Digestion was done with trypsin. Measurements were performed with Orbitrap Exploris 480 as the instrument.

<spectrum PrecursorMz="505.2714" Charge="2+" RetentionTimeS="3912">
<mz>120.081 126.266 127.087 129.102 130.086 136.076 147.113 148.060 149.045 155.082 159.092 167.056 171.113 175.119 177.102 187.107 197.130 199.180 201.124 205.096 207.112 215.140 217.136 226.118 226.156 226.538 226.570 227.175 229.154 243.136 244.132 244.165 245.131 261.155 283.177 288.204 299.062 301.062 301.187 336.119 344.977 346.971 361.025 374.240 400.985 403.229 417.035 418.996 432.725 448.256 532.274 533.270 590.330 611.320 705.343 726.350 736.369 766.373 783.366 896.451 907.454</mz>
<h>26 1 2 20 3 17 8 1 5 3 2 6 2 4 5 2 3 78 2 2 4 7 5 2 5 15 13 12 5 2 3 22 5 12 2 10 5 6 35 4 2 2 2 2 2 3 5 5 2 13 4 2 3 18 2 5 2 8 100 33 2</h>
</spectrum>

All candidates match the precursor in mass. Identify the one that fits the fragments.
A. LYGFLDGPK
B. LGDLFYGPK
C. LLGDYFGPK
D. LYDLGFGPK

C fits best.

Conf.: 99%
Explained peaks: y1 (147.113) | y2 (244.165) | y3 (301.187) | y4 (448.256) | y5 (611.320) | y6 (726.350) | y7 (783.366) | y8 (896.451) | b2 (227.175) | b7 (766.373) | y1-H2O (129.102) | y1-NH3 (130.086) | y2-H2O (226.156) | y3-H2O (283.177) | a2 (199.180) | internal GP-CO (127.087) | internal GP (155.082) | internal LG (171.113) | internal FG-CO (177.102) | internal FG (205.096) | internal GDY (336.119) | immonium F (120.081) | immonium Y (136.076)